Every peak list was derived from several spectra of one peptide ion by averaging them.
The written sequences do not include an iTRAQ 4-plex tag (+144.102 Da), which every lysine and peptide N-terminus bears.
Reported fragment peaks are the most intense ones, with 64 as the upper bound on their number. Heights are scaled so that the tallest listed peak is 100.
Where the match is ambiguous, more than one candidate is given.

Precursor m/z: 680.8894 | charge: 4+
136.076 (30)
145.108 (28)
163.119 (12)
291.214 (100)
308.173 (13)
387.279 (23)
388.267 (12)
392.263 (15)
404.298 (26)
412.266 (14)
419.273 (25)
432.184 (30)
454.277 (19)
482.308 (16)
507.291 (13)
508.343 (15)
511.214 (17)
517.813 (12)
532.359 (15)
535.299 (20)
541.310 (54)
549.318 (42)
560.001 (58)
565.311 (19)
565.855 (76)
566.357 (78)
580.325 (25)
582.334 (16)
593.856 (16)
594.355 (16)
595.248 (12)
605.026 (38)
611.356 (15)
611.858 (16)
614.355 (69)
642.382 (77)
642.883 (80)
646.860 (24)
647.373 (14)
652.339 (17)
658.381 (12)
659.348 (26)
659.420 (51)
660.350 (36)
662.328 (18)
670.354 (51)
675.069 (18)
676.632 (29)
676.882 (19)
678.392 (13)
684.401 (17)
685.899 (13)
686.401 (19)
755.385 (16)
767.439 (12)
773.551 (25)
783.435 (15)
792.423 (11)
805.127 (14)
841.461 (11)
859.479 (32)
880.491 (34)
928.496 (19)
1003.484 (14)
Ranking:
1) YLNINKEEIKYPIESYK: 0.99
Molecular formula: C116[13C]12H202N26[15N]4O34
Cleavages seen: 14 of 16
Order not fixed by the main ion series: I4-K6
Marked peaks:
291.214,y1 +K
454.277,y2 +Y
541.310,y3 +S
670.354,y4 +E
783.435,y5 +I
880.491,y6 +P
658.381,y8++ +KY
767.439,y15+++
805.127,y16+++ +L
308.173,b1 +Y
535.299,b3 +LN
517.813,b6++ +INK
582.334,b7++ +E
646.860,b8++ +E
560.001,b10+++ +IK
614.355,b11+++ +Y
684.401,b13+++ +PI
652.339,y4-H2O
676.632,parent-NH3++++
678.392,internal-EIKY
136.076,Y immonium
145.108,intact tag
647.373,b8++ M+1
676.882,parent-NH3++++ M+1

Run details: Organism(s): Plasmodium falciparum. The technique used to fragment the peptides was HCD.